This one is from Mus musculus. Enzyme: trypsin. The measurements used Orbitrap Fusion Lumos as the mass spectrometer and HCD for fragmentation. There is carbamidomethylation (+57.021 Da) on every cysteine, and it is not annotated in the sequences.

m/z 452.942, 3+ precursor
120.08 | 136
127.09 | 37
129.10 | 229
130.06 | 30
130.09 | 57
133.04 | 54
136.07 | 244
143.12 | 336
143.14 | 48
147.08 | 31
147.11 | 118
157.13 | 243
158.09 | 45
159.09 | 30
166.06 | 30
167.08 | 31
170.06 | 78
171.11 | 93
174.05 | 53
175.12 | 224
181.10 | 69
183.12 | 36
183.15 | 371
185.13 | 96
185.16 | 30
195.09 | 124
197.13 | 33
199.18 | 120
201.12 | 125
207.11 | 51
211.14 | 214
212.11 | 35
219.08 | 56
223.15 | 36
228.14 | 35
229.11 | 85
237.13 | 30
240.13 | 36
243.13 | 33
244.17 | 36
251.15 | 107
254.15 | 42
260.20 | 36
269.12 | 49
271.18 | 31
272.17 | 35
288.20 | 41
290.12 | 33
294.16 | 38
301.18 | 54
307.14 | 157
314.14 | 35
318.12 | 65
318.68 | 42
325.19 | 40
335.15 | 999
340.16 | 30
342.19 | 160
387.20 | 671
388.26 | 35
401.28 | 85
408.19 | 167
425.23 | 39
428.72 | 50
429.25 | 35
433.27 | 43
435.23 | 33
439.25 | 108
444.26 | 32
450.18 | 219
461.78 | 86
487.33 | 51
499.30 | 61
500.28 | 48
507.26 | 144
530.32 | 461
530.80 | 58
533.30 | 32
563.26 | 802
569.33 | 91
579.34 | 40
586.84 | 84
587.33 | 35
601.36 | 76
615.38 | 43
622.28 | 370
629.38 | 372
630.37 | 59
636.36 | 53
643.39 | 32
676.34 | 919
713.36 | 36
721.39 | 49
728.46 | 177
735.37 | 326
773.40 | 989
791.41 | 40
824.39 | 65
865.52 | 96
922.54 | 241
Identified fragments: {"175.12": "y1 +R", "288.20": "y2 +L", "401.28": "y3 +L", "728.46": "y6 +VVE", "865.52": "y7 +H", "433.27": "y7 2+", "922.54": "y8 +G", "461.78": "y8 2+", "586.84": "y10 2+ +LH", "643.39": "y11 2+ +L", "185.13": "b2 +AL", "158.09": "y1-NH3", "271.18": "y2-NH3", "157.13": "a2"}
Likeliest peptide: ALLHGHVVELLR (0.90)
Formula: C62H105N19O15 | Monoisotopic mass: 1355.8038 Da | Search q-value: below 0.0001 | Protein: Glycerol-3-phosphate acyltransferase 1, mitochondrial (Gpam, Q61586) | Protein positions: 294-305 | Organism: Mus musculus
Looks chimeric with: GLLDVTCK/2 at m/z 453.24, with y1 147.11, b2 171.11, y2 307.14, y3 408.19, y4 507.26, y5 622.28, y6 735.37